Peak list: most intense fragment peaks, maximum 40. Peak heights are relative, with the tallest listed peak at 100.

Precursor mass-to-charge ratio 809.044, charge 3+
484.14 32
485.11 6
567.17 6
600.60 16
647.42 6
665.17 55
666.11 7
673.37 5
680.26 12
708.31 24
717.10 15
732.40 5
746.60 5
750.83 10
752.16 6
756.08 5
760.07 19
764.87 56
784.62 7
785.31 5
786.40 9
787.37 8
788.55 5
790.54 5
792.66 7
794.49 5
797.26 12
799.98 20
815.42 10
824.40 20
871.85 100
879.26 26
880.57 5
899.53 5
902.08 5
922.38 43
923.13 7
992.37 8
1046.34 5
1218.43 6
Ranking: unassigned
Observed mass: 2424.110 Da

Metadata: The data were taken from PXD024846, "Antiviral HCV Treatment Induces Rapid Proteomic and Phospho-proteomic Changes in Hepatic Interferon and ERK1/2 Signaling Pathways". Sample from Homo sapiens. The sample: material: liver biopsy; clinical group: chronic hepatitis C virus infection; treatment: before and after direct-acting antiviral therapy mixed in TMT plex. Data were collected on Orbitrap Fusion. Fragment masses are of low resolution, good to about 0.5 m/z.